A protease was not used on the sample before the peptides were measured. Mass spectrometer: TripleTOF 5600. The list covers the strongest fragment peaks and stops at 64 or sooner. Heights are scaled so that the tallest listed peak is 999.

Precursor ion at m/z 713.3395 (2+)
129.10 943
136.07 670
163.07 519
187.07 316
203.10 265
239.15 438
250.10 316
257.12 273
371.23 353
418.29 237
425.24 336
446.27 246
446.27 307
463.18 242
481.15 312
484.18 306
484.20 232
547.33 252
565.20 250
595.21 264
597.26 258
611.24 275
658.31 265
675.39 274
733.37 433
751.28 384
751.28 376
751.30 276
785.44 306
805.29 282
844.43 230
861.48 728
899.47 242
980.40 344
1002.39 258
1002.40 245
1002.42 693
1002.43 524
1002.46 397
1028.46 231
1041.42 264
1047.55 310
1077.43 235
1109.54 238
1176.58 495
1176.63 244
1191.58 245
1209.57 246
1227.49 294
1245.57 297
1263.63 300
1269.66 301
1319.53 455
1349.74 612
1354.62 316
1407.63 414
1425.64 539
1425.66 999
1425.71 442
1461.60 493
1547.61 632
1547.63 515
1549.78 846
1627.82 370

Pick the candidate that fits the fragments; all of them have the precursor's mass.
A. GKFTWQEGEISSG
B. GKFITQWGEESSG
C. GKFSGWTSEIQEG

Candidate B: GKFITQWGEESSG. Tally of matched b and y ions: 4 for A, 12 for B and 0 for C.

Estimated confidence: 0.99
Identified fragments: 1425.66 precursor, 861.48 b7, 163.07 y2, 1176.58 b10, 751.28 y7, 980.40 y9, 250.10 y3, 1047.55 b9, 446.27 b4, 1263.63 b11, 1245.57 b11-H2O, 675.39 b6, 547.33 b5, 565.20 y6, 418.29 a4, 844.43 b7-NH3